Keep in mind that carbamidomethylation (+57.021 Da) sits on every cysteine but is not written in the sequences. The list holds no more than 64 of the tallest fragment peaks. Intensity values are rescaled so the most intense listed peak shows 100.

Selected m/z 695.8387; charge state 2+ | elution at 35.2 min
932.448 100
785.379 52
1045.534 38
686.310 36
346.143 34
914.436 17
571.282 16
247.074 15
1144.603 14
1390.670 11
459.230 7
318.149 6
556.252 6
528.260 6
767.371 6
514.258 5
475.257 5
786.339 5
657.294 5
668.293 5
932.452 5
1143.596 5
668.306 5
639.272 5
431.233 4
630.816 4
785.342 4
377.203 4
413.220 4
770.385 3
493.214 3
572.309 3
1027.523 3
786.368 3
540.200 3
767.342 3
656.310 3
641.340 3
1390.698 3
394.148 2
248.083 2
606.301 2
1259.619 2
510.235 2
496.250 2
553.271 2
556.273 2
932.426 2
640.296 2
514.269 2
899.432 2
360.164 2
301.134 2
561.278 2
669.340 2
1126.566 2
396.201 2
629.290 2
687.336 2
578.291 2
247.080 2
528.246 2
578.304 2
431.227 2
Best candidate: MDVIFVDGHTEK [near certain]
Theoretical neutral mass: 1389.6599 Da
Mass error: +2.2 ppm
Bonds covered: 9 of 11
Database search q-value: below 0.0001
From protein: MBL fold metallo-hydrolase (D1631_17405, A0A3M7TKA9)
Residues: 184-195
Taxon: Chryseobacterium nematophagum
Order taken from the database: T10-K12
Fragment ions: 247.07: b2; 318.15: a3; 346.14: b3; 377.20: y3; 431.23: a4; 459.23: b4; 475.26: int. DVIF; 496.25: y4-H2O; 514.26: y4; 514.27: y9-H2O^2; 553.27: y5-H2O; 571.28: y5; 578.30: a5; 606.30: b5; 668.31: y6-H2O; 686.31: y6; 767.37: y7-H2O; 785.38: y7; 914.44: y8-H2O; 932.45: y8; 1027.52: y9-H2O; 1045.53: y9; 1144.60: y10; 1259.62: y11; 1390.67: precursor

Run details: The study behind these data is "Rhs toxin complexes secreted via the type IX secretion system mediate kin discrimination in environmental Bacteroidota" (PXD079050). The sample under study is from Chryseobacterium nematophagum. Proteolytic enzyme: trypsin. Mass spectrometer used: timsTOF HT.